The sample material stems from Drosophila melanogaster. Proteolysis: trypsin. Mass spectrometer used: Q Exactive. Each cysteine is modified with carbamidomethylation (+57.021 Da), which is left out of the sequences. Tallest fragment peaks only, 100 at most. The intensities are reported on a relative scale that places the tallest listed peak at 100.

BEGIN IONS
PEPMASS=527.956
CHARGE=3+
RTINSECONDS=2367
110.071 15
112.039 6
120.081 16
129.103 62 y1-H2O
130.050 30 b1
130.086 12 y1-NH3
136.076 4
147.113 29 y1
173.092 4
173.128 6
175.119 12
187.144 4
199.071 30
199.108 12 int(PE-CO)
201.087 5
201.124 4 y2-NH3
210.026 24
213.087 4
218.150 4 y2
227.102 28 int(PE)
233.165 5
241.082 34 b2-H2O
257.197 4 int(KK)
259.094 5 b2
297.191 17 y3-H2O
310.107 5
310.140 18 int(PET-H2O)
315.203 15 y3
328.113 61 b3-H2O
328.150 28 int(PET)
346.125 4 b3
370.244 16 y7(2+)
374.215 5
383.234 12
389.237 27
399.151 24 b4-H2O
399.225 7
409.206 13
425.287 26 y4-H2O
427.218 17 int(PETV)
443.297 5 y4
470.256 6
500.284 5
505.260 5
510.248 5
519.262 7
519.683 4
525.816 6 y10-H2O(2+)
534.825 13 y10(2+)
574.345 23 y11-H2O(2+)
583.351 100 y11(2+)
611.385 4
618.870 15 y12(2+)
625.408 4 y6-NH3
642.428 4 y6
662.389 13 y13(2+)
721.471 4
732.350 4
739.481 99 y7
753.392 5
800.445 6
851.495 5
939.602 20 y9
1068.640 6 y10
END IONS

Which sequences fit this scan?
[+42.0106]-SESAPETVPAKKPAK
Certainty: confident, 99%
Not ruled out: none found

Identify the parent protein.
Coiled-coil domain-containing protein 86 (Dmel\CG14210, Q9VWF8), residues 2 to 16.

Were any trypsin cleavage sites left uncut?
Uncut after K11; total 1.

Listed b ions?
b1, b2 and b3.

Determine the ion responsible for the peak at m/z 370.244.
m/z: 370.244 | Ion: y7(2+) | Description: the last 7 residues (PAKKPAK), charge 2+